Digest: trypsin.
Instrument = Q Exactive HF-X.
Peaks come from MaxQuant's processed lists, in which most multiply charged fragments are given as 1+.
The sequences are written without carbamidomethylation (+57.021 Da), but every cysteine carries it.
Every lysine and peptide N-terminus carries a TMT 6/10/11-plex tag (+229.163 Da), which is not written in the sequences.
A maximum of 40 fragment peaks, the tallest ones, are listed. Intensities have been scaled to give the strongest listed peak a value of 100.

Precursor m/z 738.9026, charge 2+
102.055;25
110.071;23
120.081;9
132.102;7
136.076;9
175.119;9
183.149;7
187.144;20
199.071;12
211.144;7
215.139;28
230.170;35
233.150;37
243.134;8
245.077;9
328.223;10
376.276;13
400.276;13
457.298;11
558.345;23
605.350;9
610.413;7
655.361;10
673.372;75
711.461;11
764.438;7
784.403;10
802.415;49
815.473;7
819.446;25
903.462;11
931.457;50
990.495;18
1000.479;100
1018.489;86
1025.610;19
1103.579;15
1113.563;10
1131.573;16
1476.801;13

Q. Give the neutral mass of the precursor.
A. 1475.791 Da, from (m/z − 1.00728) × 2.

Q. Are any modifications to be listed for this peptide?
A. No modification to report.

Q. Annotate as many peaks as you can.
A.
132.10: y1+ +L
233.15: y2+ +T
400.28: b2+ +GL
457.30: b3+ +G
558.35: b4+ +T
673.37: b5+ +D
802.42: b6+ +E
931.46: b7+ +E
1018.49: b8+ +S
1131.57: b9+ +I
215.14: y2-H2O+
328.22: y3-H2O+
655.36: b5-H2O+
784.40: b6-H2O+
1000.48: b8-H2O+
1113.56: b9-H2O+
903.46: a7+
990.50: a8+
1103.58: a9+
1476.80: prec+
245.08: int. DE
102.06: imm(E)
230.17: tag ion

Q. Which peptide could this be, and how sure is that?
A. GLGTDEESILTL
Probability correct: 0.99
Lower-ranked matches: none

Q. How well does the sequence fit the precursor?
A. The mass error is -1.0 ppm, as the calculated m/z is 738.9034.

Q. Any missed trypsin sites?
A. No site was missed.